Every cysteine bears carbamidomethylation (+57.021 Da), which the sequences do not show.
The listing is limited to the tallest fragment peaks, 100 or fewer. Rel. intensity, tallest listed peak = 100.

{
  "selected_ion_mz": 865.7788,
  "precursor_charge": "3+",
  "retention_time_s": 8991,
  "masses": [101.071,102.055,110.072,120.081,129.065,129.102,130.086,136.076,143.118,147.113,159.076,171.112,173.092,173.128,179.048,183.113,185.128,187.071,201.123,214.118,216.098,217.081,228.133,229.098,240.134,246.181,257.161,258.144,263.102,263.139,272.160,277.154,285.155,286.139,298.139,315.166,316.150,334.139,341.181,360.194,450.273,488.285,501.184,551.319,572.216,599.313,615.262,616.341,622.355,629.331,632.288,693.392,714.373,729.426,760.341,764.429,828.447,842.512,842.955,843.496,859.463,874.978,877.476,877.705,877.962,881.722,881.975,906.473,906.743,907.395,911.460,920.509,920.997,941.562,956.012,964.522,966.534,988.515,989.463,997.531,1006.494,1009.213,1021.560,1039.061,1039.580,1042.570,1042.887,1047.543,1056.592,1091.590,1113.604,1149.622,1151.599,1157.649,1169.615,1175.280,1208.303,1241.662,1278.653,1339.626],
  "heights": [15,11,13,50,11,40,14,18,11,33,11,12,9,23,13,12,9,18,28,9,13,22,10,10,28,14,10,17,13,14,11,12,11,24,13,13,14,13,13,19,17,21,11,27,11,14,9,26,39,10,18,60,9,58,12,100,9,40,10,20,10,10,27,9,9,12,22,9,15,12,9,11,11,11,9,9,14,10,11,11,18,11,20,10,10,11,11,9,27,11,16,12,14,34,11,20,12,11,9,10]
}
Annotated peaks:
147.113,y1
488.285,y4
616.341,y5
729.426,y6
842.512,y7
941.562,y8
1056.592,y9
1157.649,y10
1039.061,y18^2
217.081,b2
632.288,b6
760.341,b7
1006.494,b9
1339.626,b12
129.102,y1-H2O
130.086,y1-NH3
599.313,y5-NH3
1039.580,y9-NH3
615.262,b6-NH3
989.463,b9-NH3
272.160,internal-AVT
286.139,internal-DAV
298.139,internal-VTD-H2O
315.166,internal-SNI
316.150,internal-VTD
334.139,internal-FDA
101.071,immonium Q
120.081,immonium F
Sequence: TDTSNIQFVFDAVTDVIIQNNLK
ID confidence: 0.99
PTMs: none; Formula: C115H183N29O39; Calculated mass: 2594.3228 Da; Precursor error: -3.2 ppm; Intensity explained: 35%; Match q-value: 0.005; Organism: Homo sapiens; Termini: one end was not made by the enzyme; Order not shown by the fragments: T1-D2, T3-N5, F8-V9, F10-A12, N20-L22

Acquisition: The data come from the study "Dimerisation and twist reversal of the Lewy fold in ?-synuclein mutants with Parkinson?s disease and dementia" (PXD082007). The origin of the sample is Homo sapiens. Experimental condition: material: brain; extract: sarkosyl-insoluble fraction; method: label-free LC-MS/MS, Q Exactive Plus. The peptides come from proteins digested with trypsin. Spectra were acquired by HCD fragmentation.